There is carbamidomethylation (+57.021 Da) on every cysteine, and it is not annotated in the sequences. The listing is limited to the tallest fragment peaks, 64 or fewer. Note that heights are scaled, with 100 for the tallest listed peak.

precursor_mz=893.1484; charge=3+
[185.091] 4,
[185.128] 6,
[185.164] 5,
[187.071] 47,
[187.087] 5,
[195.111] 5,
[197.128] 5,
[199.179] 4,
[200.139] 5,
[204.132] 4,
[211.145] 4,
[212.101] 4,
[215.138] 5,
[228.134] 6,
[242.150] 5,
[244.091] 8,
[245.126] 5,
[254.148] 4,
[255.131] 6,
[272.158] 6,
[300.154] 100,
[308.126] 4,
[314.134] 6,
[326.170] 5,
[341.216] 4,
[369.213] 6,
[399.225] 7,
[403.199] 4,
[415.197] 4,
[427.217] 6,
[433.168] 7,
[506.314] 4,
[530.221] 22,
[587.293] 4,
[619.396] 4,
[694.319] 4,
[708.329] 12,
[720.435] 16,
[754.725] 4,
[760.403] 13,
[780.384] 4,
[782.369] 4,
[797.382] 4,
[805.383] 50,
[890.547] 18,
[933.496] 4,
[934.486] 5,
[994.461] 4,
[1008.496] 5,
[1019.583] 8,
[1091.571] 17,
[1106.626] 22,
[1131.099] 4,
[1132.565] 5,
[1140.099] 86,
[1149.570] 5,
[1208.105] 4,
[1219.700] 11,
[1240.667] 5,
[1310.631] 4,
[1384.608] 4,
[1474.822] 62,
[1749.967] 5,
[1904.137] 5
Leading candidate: DALVPPGYDFKPSALSEGLTLLFAR - 99%
Calculated mass: 2676.4163 Da
Share of listed intensity explained: 69%
Cleavages seen: 13 of 24
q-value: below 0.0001
From protein: Nuclear pore complex protein Nup155 (PHATRDRAFT_35311, B7FY57)
Protein positions: 980-1004
Measured neutral mass: 2676.423 Da
Assigned peaks: 300.154: b3, 1140.099: y21²⁺, 1474.822: y14, 187.071: b2, 530.221: internal-PPGYD, 1106.626: y10, 890.547: y8, 1091.571: y20²⁺, 720.435: y6, 708.329: internal-PGYDFK, 1219.700: y11, 1019.583: y9, 433.168: internal-PGYD, 399.225: b4, 272.158: a3, 185.128: internal-AL, 369.213: internal-PSAL, 197.128: internal-VP, 215.138: internal-LT, 195.111: internal-PP, 1749.967: y16, 1131.099: y21-H2O²⁺, 1208.105: b23-NH3²⁺, 619.396: y5, 415.197: internal-PPGY, 506.314: y4, 185.091: internal-PS

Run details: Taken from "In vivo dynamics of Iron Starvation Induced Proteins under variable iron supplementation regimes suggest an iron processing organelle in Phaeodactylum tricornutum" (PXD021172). Organism(s): Phaeodactylum tricornutum. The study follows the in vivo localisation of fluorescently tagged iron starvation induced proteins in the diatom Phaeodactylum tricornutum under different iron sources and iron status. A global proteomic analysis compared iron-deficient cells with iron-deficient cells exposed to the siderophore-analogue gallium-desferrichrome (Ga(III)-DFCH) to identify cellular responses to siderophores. Sample details: material: cells. Protein cleavage by trypsin. These spectra were measured on Q Exactive Plus.